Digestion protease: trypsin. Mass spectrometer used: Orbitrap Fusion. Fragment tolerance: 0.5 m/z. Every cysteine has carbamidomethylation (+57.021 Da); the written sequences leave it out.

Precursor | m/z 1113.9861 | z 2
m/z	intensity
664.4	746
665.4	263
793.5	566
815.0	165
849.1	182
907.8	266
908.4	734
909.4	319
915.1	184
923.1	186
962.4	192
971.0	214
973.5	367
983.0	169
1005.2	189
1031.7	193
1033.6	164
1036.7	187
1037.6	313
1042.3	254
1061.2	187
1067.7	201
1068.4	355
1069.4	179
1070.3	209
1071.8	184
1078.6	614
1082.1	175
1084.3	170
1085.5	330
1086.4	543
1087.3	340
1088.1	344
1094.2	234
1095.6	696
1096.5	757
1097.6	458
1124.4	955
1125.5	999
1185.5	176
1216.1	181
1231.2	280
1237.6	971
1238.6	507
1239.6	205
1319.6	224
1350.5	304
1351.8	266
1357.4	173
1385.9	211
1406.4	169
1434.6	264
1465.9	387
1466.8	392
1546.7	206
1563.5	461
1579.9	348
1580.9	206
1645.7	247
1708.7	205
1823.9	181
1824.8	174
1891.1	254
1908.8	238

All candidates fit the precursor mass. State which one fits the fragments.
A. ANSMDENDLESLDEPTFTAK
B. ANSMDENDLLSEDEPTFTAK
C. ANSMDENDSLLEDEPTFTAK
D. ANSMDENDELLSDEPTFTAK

B, peptide ANSMDENDLLSEDEPTFTAK.

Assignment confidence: firm, 99%
Interpreted peaks: {"y6": 664.4, "y7": 793.5, "y8": 908.4, "y9": 1037.6, "y10": 1124.4, "y11": 1237.6, "y12": 1350.5, "y13": 1465.9, "y14": 1579.9, "y15": 1708.7, "y16": 1823.9, "y19²⁺": 1078.6, "b12": 1319.6, "b13": 1434.6, "b14": 1563.5, "b17": 1908.8, "b9-NH3": 973.5, "b10-H2O": 1085.5, "b14-NH3": 1546.7, "a9": 962.4, "y6 iso1": 665.4, "y8 iso1": 909.4, "y11 iso1": 1238.6, "y13 iso1": 1466.8, "y14 iso1": 1580.9, "y16 iso1": 1824.8}